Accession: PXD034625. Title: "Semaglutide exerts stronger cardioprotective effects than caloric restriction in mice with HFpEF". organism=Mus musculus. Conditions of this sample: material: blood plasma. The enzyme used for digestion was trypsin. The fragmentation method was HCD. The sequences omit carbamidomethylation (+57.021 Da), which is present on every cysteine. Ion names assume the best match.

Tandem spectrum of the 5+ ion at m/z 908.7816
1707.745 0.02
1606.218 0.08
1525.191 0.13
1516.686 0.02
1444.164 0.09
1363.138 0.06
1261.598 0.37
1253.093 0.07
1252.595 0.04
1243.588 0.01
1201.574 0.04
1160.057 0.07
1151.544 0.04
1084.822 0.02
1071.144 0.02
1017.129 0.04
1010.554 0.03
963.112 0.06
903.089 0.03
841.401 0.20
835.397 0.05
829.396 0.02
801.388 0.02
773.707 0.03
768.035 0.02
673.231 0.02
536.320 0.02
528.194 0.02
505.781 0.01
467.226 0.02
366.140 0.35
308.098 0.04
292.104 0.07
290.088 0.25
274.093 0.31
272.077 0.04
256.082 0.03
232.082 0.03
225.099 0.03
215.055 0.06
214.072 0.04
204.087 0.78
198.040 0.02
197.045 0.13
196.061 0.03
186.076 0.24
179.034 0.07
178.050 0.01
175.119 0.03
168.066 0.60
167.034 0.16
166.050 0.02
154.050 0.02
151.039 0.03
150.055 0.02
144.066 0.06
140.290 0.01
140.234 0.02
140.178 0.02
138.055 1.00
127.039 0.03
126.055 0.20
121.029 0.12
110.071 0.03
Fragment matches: 175.12 y1+ +R, 536.32 y4+ +FTL, 1010.55 y8+, 505.78 y8++, 225.10 b2+ +HS, 467.23 b4+ +IE, 138.06 HexNAc fragment oxonium, 144.07 HexNAc fragment oxonium, 168.07 HexNAc-2H2O oxonium, 186.08 HexNAc-H2O oxonium, 204.09 HexNAc oxonium, 274.09 NeuAc-H2O oxonium, 290.09 NeuGc-H2O oxonium, 292.10 NeuAc oxonium, 308.10 NeuGc oxonium, 366.14 HexHexNAc oxonium, 528.19 Hex2HexNAc oxonium, 773.71 Y0+++, 841.40 Y1+++, 963.11 Y3+++, 1017.13 Y4+++, 1071.14 Y5+++, 1160.06 Y0++, 1261.60 Y1++, 1363.14 Y2++, 1444.16 Y3++, 1525.19 Y4++, 1606.22 Y5++, 110.07 H immonium
Call: HSIEHFNN[Glycan:HexNAc4Hex5NeuAc1NeuGc1]NTDHSHLFTLR (prob. 0.90)
Modifications: an N-glycan of composition HexNAc4Hex5NeuAc1NeuGc1 on N8; Molecular formula: C185H283N39O93; Theoretical neutral mass: 4538.8614 Da; Precursor error: +2.2 ppm; Bonds covered: 5 of 18; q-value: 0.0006; Source protein: Kininogen-1 (Kng1, O08677); Protein's organism: Mus musculus; Observed mass: 4538.872 Da